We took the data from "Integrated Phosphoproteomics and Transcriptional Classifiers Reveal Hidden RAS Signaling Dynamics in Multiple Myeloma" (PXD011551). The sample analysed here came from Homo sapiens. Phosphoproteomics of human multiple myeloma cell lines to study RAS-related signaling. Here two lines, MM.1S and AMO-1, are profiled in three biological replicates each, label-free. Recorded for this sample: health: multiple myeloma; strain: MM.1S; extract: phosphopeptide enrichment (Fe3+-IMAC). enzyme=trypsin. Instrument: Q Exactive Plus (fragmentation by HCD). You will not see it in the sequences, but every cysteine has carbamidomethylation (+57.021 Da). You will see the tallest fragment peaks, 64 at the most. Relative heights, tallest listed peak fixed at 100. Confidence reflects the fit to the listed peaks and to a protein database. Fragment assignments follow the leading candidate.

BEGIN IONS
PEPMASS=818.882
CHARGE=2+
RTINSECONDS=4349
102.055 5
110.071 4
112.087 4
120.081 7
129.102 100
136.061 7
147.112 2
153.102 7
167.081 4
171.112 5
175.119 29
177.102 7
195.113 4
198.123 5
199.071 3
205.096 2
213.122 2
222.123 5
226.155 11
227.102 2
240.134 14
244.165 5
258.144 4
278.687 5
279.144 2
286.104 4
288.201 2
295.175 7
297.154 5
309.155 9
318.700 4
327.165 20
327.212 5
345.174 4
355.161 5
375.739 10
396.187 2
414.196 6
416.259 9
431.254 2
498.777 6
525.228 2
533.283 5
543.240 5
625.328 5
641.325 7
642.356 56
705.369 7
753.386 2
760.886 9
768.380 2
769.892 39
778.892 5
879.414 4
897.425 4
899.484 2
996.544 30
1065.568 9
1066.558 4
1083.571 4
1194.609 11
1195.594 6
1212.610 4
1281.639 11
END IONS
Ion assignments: y1 = 175.119; y2 = 288.201; y3 = 416.259; y5 = 642.356; y7 = 899.484; y8 = 996.544; y8 2+ = 498.777; b2 = 258.144; b3 = 345.174; y5-NH3 = 625.328; y6-H2O = 753.386; y9-H3PO4 = 1065.568; y9-H3PO4 2+ = 533.283; y10-H3PO4 = 1194.609; y11-H3PO4 = 1281.639; y11-H3PO4 2+ = 641.325; y12-H3PO4 2+ = 705.369; b2-H2O = 240.134; b3-H2O = 327.165; b5-H3PO4 = 543.240; b7-H3PO4 = 768.380; b8-H3PO4 = 897.425; a1 = 102.055; parent-H3PO4 2+ = 769.892; int PK = 226.155; int EP = 227.102; int PEQ = 355.161; imm(R-NH3) = 112.087
Peptide call: [Acetyl]-SKSES[Phospho]PKEPEQLR - 65%; [Acetyl]-SKS[Phospho]ESPKEPEQLR - 35%
Observed mass: 1635.749 Da